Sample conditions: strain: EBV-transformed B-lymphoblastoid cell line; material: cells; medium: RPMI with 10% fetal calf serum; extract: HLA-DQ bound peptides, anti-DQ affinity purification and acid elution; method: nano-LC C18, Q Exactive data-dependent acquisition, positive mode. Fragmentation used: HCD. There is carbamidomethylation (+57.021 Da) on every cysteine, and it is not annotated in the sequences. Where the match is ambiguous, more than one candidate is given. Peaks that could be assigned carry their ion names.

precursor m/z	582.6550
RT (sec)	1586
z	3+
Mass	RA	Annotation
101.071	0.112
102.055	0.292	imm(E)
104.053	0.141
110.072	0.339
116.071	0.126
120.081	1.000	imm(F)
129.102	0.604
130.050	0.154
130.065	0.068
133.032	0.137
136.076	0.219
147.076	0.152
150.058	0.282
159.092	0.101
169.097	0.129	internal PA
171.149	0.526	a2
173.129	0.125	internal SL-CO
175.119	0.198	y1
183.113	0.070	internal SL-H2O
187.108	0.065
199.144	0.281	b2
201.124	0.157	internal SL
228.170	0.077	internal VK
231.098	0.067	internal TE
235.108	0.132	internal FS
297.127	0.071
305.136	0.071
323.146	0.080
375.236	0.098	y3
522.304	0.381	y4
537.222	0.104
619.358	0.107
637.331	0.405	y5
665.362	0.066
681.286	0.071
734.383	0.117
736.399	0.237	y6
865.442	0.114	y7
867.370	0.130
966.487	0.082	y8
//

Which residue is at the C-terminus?
Arginine (R).

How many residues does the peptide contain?
16 residues in total.

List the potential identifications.
VVVKEGPATEVDFSLR, probability 0.99

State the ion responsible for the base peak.
Identity of m/z 120.081: imm(F) - the immonium ion of phenylalanine.

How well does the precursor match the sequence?
Calculated m/z 582.6526 implies an error of +4.1 ppm.

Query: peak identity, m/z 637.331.
mz=637.331; ion=y5; description=the last 5 residues (DFSLR), charge 1+